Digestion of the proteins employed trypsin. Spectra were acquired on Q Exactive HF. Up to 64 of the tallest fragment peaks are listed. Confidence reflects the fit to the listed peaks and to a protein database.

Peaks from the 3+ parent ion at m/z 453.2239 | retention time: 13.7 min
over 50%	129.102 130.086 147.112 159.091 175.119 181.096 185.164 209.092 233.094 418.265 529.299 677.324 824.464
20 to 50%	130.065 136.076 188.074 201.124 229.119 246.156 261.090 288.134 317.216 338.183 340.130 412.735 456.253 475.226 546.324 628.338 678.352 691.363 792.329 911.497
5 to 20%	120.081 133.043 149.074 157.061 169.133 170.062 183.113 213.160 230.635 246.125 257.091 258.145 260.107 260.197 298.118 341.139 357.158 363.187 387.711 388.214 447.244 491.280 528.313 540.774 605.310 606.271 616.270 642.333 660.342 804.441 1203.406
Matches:
1) MEWSPVHKSEK (99%)
Elemental formula: C60H92N16O18S; Monoisotopic mass: 1356.6496 Da; Error: +0.2 ppm; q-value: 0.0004
Interpreted peaks:
147.112,y1
129.102,y1-H2O
233.094,a2
824.464,y7
159.091,immonium W
130.086,y1-NH3
412.735,y7 2+
911.497,y8
678.352,PVHKSE internal
456.253,y8 2+
628.338,y5
261.090,b2
491.280,y4
606.271,b10 2+
447.244,y8-H2O 2+
540.774,y9-NH3 2+
258.145,y2-H2O
363.187,y3